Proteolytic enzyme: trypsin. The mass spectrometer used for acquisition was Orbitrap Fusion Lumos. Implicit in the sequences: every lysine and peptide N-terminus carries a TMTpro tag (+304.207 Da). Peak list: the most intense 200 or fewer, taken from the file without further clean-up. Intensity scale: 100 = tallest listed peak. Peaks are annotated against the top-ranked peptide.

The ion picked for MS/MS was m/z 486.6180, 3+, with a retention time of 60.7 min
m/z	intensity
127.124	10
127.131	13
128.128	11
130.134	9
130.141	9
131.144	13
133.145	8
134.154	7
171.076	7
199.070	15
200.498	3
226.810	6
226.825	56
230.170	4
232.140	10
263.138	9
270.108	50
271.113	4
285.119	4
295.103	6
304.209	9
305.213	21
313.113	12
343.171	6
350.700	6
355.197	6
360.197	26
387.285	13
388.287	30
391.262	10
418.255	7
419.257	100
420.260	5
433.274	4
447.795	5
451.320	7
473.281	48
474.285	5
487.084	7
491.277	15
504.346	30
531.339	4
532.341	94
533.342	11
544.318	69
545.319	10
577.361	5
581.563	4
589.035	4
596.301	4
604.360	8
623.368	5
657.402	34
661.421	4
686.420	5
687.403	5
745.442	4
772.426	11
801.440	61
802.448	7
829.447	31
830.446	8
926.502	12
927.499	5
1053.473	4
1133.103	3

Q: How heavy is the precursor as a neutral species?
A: By the relation M = (m/z − 1.00728) × 3, M is 1456.832 Da.

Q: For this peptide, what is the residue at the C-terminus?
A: That is arginine (R).

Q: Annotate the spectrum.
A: y2 = 232.14 | y3 = 360.20 | y4 = 473.28 | y5 = 544.32 | y6 = 657.40 | y7 = 772.43 | y8 = 829.45 | y9 = 926.50 | b1 = 419.26 | b2 = 532.34 | b4 = 686.42 | b5 = 801.44 | y3-17 = 343.17 | a1 = 391.26 | a2 = 504.35 | PGD internal = 270.11 | intact tag = 305.21 | tag reporter = 127.12 | tag reporter = 127.13 | tag reporter = 128.13 | tag reporter = 130.13 | tag reporter = 130.14 | tag reporter = 131.14 | tag reporter = 133.15 | tag reporter = 134.15 | PGD internal M+1 = 271.11 | b1 M+1 = 420.26 | y4 M+1 = 474.29 | b2 M+1 = 533.34 | y5 M+1 = 545.32 | b5 M+1 = 802.45 | y8 M+1 = 830.45 | y9 M+1 = 927.50

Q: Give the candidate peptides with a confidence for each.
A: NLPGDLAIQGR, probability 0.99

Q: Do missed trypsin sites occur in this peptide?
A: No missed cleavages.

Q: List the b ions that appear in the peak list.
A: b1, b2, b4 and b5.

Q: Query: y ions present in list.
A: y2, y3, y4, y5, y6, y7, y8 and y9.